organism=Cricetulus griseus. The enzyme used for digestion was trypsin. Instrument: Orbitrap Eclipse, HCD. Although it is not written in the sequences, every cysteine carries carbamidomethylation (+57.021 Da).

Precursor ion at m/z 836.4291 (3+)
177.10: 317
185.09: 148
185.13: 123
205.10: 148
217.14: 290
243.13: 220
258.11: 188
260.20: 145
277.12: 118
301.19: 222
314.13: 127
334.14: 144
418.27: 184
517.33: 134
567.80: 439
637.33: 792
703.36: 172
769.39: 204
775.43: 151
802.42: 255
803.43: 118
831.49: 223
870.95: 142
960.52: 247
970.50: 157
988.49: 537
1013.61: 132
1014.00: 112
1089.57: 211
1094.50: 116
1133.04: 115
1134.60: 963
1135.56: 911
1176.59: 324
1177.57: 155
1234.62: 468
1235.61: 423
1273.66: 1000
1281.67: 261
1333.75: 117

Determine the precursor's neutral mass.
With 1.00728 as the proton mass, (m/z − 1.00728) × 3 = 2506.265 Da.

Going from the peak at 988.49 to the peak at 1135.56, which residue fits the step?
A gap of 147.07 fits phenylalanine (F), residue mass 147.07.

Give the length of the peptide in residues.
Peptide length = 23 residues.

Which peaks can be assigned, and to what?
y2 (260.20), y4 (418.27), y5 (517.33), y8 (831.49), y9 (960.52), y10 (1089.57), y11 (1176.59), y12 (1273.66), y12++ (637.33), b6 (703.36), b7 (802.42), b9 (988.49), b10 (1135.56), b11 (1234.62), b9-H2O (970.50), int(PS) (185.09), int(PSE) (314.13)

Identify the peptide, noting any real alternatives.
AYLFAHVADFVPSEESNLVGTLK - 98%

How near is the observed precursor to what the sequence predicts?
A theoretical m/z of 836.4321 puts the error at -3.6 ppm.

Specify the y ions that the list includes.
y2, y4, y5, y8, y9, y10, y11 and y12.

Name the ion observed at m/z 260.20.
At m/z 260.20: y2, corresponding to the last 2 residues (LK), charge 1+.